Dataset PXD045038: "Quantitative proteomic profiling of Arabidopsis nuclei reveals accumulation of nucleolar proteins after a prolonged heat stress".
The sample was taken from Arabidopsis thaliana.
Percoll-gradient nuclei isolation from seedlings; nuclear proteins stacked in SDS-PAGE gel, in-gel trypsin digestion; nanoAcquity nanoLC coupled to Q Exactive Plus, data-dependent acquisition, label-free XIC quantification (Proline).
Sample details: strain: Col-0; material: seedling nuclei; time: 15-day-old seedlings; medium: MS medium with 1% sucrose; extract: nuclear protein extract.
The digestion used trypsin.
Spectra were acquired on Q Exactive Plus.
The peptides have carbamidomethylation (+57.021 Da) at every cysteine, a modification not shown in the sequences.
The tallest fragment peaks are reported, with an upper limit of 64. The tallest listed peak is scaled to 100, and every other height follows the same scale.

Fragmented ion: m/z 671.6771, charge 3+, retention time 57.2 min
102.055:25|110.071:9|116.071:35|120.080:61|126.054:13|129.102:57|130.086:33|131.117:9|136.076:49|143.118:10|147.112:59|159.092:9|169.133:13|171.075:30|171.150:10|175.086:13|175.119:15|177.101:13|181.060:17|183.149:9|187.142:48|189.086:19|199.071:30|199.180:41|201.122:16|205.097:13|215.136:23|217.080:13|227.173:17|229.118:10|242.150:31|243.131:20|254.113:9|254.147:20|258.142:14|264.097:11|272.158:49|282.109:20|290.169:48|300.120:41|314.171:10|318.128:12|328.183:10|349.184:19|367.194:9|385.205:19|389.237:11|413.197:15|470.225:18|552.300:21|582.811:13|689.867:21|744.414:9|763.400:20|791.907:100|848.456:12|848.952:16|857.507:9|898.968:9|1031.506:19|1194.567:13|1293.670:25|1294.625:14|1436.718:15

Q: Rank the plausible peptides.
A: ESTLGFVDLLRDDYVE(me)K
Assignment confidence: probable, 90%
Alternative assignments: none in contention

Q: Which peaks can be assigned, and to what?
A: 102.055 [a1] | 120.080 [F immonium] | 129.102 [y1-18] | 130.086 [y1-17] | 136.076 [Y immonium] | 147.112 [y1] | 177.101 [internal GF-28] | 187.142 [internal TL-28] | 189.086 [a2] | 199.071 [b2-18] | 199.180 [internal LL-28] | 201.122 [internal DL-28] | 205.097 [internal GF] | 215.136 [internal TL] | 217.080 [b2] | 227.173 [internal LL] | 229.118 [internal DL] | 243.131 [internal VE(me)] | 272.158 [y2-18] | 290.169 [y2] | 300.120 [b3-18] | 318.128 [b3] | 328.183 [internal VDL] | 389.237 [y3] | 413.197 [b4-18] | 470.225 [b5-18] | 552.300 [y4] | 582.811 [y9^2] | 689.867 [y11^2] | 763.400 [y12^2] | 791.907 [y13^2] | 848.456 [y14^2] | 848.952 [y14^2 M+1] | 898.968 [y15^2]

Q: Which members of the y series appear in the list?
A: y1, y2, y3, y4, y9, y11, y12, y13, y14 and y15.

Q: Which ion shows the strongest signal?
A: m/z 791.907 is identified as y13^2, representing the last 13 residues (GFVDLLRDDYVEK), charge 2+.